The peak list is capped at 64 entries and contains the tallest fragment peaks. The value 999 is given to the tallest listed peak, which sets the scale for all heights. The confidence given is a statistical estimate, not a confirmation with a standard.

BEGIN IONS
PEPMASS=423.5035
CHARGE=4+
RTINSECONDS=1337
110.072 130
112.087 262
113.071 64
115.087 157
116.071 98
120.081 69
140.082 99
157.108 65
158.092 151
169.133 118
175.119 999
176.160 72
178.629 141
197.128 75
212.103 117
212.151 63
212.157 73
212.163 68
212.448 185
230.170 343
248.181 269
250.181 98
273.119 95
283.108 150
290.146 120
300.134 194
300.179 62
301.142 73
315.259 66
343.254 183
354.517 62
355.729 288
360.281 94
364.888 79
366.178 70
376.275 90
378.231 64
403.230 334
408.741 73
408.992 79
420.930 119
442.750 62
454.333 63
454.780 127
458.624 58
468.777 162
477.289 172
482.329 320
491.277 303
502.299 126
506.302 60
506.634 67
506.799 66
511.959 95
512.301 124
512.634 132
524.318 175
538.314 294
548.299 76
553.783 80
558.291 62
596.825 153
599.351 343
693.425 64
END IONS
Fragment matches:
ion	m/z
immonium R-17	112.087
y(1)-18	157.108
y(1)-17	158.092
internal PV-28	169.133
y(1)	175.119
internal PV	197.128
internal PN	212.103
intact tag	230.170
b(2)^2	250.181
y(2)-17	273.119
y(2)	290.146
y(5)^2	300.179
a(1)	315.259
b(1)	343.254
b(4)^2	355.729
b(7)^3	364.888
y(6)^2	378.231
y(3)	403.230
y(7)^2	442.750
b(6)^2	468.777
b(2)-17	482.329
y(8)^2	491.277
y(4)	502.299
b(11)^3	506.302
b(11)^3 isotope	506.634
b(7)-17^2	538.314
y(9)^2	548.299
y(10)^2	596.825
y(5)	599.351
b(4)-17	693.425
ID: [TMT6plex]-LRPNPERPVIDR
Chance of being right: 99%
PTMs: a TMT 6/10/11-plex tag on the N-terminus
Calculated mass: 1689.9841 Da
Precursor error: +0.5 ppm
Matched intensity: 60%
Backbone bonds with an ion: 11 of 11
Order not fixed by the main ion series: none

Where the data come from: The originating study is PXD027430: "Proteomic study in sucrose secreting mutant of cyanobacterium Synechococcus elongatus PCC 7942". Taxonomy: Synechococcus elongatus PCC 7942 = FACHB-805. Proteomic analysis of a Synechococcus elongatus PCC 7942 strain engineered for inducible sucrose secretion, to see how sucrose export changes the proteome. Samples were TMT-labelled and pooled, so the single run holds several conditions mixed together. Sample conditions: strain: PCC 7942. The sample was digested using trypsin. Instrument used: Q Exactive HF.